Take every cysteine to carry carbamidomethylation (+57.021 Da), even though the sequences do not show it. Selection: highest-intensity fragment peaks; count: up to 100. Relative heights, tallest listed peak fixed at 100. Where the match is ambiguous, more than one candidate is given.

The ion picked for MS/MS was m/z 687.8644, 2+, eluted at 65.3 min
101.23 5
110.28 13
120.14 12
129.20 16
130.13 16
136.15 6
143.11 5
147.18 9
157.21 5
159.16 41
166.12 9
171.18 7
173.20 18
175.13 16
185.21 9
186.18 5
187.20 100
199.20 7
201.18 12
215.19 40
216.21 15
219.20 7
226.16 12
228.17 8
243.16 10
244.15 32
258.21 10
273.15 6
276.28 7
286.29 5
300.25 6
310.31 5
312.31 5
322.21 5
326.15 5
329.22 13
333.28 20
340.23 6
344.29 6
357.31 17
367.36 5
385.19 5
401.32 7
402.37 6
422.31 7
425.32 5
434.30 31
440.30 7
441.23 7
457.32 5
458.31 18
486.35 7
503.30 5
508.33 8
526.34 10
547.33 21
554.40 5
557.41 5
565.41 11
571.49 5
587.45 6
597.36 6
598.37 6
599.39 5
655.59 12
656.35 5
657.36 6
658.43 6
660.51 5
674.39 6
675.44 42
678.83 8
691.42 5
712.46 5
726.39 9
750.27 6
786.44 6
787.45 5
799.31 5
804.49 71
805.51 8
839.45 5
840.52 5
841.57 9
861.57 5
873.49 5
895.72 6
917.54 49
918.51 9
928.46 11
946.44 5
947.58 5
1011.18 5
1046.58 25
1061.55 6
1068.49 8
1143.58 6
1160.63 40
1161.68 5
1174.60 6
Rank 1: TLNELEQLTGTR
Estimated confidence: firm, 99%
Modifications: none
Calculated monoisotopic mass: 1373.7151 Da
Precursor error: -0.6 ppm
Intensity explained: 49%
Bond coverage: 10 of 11
Neutral mass: 1373.714 Da
Order taken from the database: T1-L2
What each peak is: y1-H2O (157.21) | y1 (175.13) | a2 (187.20) | b2 (215.19) | y2-H2O (258.21) | y2 (276.28) | b3-NH3 (312.31) | b3 (329.22) | y3 (333.28) | y4 (434.30) | b4-H2O (440.30) | b4-NH3 (441.23) | b4 (458.31) | y5 (547.33) | b5-NH3 (554.40) | b5 (571.49) | y6-H2O (657.36) | y6-NH3 (658.43) | y6 (675.44) | y7-H2O (786.44) | y7 (804.49) | y7 iso1 (805.51) | y8 (917.54) | y8 iso1 (918.51) | y9 (1046.58) | y10-NH3 (1143.58) | y10 (1160.63) | y10 iso1 (1161.68)

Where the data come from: Peptides were generated by digestion with trypsin. Spectra were acquired on Orbitrap Fusion Lumos. Fragments were measured at unit resolution, so match them within 0.5 m/z.